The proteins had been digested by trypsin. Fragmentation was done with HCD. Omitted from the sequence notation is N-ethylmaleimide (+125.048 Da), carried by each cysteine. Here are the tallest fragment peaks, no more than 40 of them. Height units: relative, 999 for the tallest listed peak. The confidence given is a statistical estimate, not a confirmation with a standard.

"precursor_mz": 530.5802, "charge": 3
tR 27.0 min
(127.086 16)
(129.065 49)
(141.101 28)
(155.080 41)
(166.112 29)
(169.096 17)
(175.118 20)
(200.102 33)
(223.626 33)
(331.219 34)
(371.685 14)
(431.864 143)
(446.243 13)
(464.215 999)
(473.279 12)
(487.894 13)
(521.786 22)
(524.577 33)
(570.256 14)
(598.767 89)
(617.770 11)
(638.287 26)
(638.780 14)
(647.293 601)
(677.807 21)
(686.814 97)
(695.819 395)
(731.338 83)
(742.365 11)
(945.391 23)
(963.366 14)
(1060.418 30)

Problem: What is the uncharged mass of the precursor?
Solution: Taking the proton mass 1.00728 off the m/z and then multiplying by 3 gives 1588.719 Da.

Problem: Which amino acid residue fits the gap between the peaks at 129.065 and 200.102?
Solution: The residue matching the gap of 71.037 is alanine (A), residue mass 71.037.

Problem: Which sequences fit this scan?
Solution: GAAPPGFEGSGTDDRR - 0.99

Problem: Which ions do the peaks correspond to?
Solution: 464.215 [y13+++], 647.293 [y12++], 695.819 [y13++], 686.814 [y13-H2O++], 598.767 [y11++], 731.338 [y14++], 129.065 [b2], 155.080 [internal PG], 331.219 [y2], 200.102 [b3], 223.626 [y3++], 524.577 [parent-H2O+++], 166.112 [y2++], 141.101 [internal AP-CO], 638.287 [y12-H2O++], 175.118 [y1], 169.096 [internal AP], 127.086 [internal PG-CO], 570.256 [y10++], 638.780 [y12-NH3++], 487.894 [y14+++], 446.243 [y3]